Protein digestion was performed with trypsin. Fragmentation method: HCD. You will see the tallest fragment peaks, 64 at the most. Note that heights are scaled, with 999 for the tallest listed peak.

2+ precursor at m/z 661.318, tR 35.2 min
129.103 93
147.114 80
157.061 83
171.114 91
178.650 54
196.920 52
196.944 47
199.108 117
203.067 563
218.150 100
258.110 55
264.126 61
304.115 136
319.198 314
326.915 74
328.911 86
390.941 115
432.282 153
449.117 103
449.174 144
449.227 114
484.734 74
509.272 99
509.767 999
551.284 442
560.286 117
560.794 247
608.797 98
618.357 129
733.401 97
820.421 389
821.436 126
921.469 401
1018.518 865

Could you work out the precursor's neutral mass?
1320.621 Da, which is the difference m/z − 1.00728 multiplied by 2.

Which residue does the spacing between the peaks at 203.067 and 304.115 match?
They sit 101.048 apart, and that matches threonine (T) (residue mass 101.048).

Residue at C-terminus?
Lysine [K].

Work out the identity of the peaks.
147.114 is y1 +K; 218.150 is y2 +A; 319.198 is y3 +T; 432.282 is y4 +L; 618.357 is y5 +W; 733.401 is y6 +N(+0.98); 820.421 is y7 +S; 921.469 is y8 +T; 1018.518 is y9 +P; 509.767 is y9(2+); 560.286 is y10(2+) +T; 203.067 is b2 +SD; 304.115 is b3 +T; 129.103 is y1-H2O; 551.284 is y10-H2O(2+); 608.797 is y11-H2O(2+); 171.114 is TP-CO internal; 199.108 is TP internal

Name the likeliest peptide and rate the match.
SDTPTSN(+0.98)WLTAK (confidence 0.99)

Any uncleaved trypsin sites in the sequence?
Count: 0.